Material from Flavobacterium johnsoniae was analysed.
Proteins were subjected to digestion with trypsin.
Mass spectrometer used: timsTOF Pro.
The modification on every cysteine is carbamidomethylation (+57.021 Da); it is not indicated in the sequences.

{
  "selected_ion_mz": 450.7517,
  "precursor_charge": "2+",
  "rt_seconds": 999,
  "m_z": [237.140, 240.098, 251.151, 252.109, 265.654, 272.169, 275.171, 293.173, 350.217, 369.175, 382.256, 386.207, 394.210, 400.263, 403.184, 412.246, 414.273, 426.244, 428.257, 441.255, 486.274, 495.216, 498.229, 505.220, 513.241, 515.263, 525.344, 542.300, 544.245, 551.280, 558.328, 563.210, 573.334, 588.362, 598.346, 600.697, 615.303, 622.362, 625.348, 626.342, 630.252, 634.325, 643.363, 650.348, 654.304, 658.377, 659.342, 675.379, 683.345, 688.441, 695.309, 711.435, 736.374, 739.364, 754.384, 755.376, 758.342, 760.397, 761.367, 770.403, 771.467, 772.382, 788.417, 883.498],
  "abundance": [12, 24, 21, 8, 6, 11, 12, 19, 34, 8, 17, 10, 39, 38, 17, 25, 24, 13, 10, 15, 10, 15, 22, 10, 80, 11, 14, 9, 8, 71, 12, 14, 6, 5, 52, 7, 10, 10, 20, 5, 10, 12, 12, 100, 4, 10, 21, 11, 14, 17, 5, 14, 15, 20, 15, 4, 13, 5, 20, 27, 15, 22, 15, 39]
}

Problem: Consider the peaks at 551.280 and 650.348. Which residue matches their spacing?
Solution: gap=99.068; residue=valine (V); residue mass=99.068

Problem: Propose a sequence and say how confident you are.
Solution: IHVFEQK [95%]

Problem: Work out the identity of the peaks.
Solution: b2 at 251.151, y2 at 275.171, b3 at 350.217, y3-18 at 386.207, y6^2 at 394.210, internal-HVFE at 513.241, y4 at 551.280, y5 at 650.348, b6-18 at 736.374, b6 at 754.384

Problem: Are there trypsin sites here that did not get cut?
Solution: No site was missed.

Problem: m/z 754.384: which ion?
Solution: Assignment for m/z 754.384: b6, i.e. the first 6 residues (IHVFEQ), charge 1+.